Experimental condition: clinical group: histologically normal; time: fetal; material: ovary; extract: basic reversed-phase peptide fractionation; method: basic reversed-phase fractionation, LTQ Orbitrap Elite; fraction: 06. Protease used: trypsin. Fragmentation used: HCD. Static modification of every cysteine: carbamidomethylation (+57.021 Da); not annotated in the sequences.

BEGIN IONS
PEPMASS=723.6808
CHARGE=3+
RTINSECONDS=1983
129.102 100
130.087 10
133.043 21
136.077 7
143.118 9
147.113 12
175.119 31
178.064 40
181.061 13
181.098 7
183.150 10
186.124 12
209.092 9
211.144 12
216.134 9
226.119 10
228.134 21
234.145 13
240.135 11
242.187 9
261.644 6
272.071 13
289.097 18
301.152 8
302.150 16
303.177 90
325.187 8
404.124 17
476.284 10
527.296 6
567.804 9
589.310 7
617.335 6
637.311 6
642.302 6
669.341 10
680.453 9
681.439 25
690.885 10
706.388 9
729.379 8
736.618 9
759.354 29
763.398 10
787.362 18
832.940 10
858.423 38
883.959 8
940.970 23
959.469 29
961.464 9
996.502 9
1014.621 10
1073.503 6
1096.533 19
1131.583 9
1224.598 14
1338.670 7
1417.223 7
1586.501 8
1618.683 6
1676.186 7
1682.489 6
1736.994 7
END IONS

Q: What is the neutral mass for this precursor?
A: Result 2168.021 Da; calc: (m/z − 1.00728) × 3.

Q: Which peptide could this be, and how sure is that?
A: CQDTAQKLQHTVGHFDQR
Certainty: 99%
Could also be: none found

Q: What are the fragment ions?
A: 133.04 [a1+]; 175.12 [y1+]; 272.07 [b2-NH3+]; 289.10 [b2+]; 301.15 [internal TAQ]; 303.18 [y2+]; 404.12 [b3+]; 589.31 [y15+++]; 669.34 [y11++]; 759.35 [y6+]; 832.94 [y14++]; 858.42 [y7+]; 940.97 [y16++]; 959.47 [y8+]; 1073.50 [b9+]; 1096.53 [y9+]; 1224.60 [y10+]